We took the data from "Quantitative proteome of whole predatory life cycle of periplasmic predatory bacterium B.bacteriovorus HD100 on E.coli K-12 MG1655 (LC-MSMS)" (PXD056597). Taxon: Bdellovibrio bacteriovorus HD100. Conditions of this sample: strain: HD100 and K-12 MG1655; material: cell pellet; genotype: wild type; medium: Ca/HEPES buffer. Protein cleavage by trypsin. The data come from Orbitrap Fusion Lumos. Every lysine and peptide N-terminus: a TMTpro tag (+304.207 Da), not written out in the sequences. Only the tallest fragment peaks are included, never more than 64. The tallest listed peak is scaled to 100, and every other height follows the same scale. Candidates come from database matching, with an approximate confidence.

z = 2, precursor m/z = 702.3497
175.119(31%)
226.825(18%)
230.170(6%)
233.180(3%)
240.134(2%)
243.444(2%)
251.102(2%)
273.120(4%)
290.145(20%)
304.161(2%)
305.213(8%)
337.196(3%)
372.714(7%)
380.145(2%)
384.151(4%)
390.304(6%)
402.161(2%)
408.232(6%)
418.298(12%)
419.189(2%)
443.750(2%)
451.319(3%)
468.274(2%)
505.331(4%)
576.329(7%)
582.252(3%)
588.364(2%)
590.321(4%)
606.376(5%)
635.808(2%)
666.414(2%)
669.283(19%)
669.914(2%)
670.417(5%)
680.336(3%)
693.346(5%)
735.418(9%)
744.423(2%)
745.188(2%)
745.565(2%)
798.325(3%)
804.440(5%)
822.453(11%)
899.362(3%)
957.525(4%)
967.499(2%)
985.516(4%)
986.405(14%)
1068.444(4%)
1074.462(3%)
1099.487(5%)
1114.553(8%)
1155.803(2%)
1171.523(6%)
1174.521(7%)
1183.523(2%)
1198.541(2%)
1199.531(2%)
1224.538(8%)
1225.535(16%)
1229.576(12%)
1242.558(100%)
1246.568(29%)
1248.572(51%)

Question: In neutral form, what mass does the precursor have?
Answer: The expression (m/z − 1.00728) × 2 evaluates to 1402.685 Da.

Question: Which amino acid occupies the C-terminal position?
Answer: The residue is arginine (R).

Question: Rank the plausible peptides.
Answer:
1. LSTESYEDR, probability 99%

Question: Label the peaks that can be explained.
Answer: y1+ 175.12, y2-NH3+ 273.12, y2+ 290.15, whole tag 305.21, ESY internal 380.15, a1+ 390.30, y3-NH3+ 402.16, b1+ 418.30, y3+ 419.19, b2+ 505.33, y4+ 582.25, b3-H2O+ 588.36, b3+ 606.38, y5+ 669.28, parent-H2O++ 693.35, b4+ 735.42, y6+ 798.33, b5-H2O+ 804.44, b5+ 822.45, a6+ 957.53, b6-H2O+ 967.50, b6+ 985.52, y8+ 986.41, b7+ 1114.55, b8+ 1229.58

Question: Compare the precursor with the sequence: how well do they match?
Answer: Theoretical m/z 702.3523; mass error -3.7 ppm.

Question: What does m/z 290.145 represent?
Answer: The ion y2+ gives the peak at m/z 290.145; it corresponds to the last 2 residues (DR), charge 1+.

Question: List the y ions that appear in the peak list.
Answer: y1, y2, y3, y4, y5, y6 and y8.